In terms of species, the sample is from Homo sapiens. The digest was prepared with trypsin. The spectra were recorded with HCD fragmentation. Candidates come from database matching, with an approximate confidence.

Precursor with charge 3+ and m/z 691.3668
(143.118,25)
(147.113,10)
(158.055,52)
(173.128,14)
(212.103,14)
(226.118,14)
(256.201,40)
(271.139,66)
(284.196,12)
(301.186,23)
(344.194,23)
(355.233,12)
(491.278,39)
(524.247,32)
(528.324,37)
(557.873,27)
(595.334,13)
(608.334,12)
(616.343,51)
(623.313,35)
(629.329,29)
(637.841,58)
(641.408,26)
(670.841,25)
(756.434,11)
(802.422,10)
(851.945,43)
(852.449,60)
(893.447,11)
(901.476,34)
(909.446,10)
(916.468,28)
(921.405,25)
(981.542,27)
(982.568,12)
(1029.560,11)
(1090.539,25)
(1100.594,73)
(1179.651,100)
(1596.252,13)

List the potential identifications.
[+43.0058]-NLVTGDHIPTPQDLPQRK - confident, 99%

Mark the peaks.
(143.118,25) unknown
(147.113,10) y1
(158.055,52) b1
(173.128,14) unknown
(212.103,14) unknown
(226.118,14) unknown
(256.201,40) unknown
(271.139,66) b2
(284.196,12) unknown
(301.186,23) unknown
(344.194,23) unknown
(355.233,12) unknown
(491.278,39) y8++
(524.247,32) unknown
(528.324,37) y4
(557.873,27) unknown
(595.334,13) unknown
(608.334,12) unknown
(616.343,51) unknown
(623.313,35) unknown
(629.329,29) unknown
(637.841,58) unknown
(641.408,26) y5
(670.841,25) unknown
(756.434,11) y6
(802.422,10) unknown
(851.945,43) y15++
(852.449,60) y15++ M+1
(893.447,11) b8
(901.476,34) y16++
(909.446,10) unknown
(916.468,28) unknown
(921.405,25) unknown
(981.542,27) y8
(982.568,12) unknown
(1029.560,11) unknown
(1090.539,25) unknown
(1100.594,73) unknown
(1179.651,100) y10
(1596.252,13) unknown

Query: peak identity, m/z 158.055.
m/z 158.055 corresponds to b1, i.e. the first residue (N), charge 1+.